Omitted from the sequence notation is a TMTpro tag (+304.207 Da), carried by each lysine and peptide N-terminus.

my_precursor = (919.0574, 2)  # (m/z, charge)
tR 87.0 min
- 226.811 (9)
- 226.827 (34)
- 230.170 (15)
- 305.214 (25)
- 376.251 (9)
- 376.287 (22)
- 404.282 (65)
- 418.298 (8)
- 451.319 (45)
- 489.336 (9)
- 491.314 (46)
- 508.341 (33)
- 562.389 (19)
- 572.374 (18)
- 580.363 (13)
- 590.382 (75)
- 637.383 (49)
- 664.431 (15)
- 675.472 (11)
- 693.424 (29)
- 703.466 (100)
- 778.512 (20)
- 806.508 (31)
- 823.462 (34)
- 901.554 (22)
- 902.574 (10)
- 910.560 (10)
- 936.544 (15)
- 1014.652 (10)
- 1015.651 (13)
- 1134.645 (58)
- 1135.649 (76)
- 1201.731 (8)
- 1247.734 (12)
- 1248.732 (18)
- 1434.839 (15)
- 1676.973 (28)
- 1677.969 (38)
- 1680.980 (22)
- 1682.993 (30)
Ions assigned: 451.319 is y1 +K, 580.363 is y2 +E, 637.383 is y3 +G, 823.462 is y4 +W, 936.544 is y5 +L, 1134.645 is y7 +PT, 1247.734 is y8 +L, 404.282 is b1 +V, 491.314 is b2 +S, 590.382 is b3 +V, 703.466 is b4 +L, 1014.652 is b7 +PTL, 572.374 is b3-H2O, 376.287 is a1, 562.389 is a3, 675.472 is a4, 305.214 is whole tag, 1135.649 is y7 M+1, 1248.732 is y8 M+1
Likeliest peptide: VSVLPTLWGEK (firm)
PTMs: only the fixed ones | Molecular formula: C74[13C]14H143N15[15N]4O22 | Monoisotopic mass: 1836.1006 Da | Precursor error: -0.2 ppm | Intensity explained: 64% | Bond coverage: 9 of 10 | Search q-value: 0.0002 | Stretches of unproven order: P5-T6

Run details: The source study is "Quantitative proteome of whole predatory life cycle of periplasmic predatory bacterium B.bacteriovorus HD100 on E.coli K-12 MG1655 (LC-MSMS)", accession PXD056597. In terms of species, the sample is from Bdellovibrio bacteriovorus HD100. Protein digestion was performed with trypsin. Measurements were performed with Orbitrap Fusion Lumos as the instrument.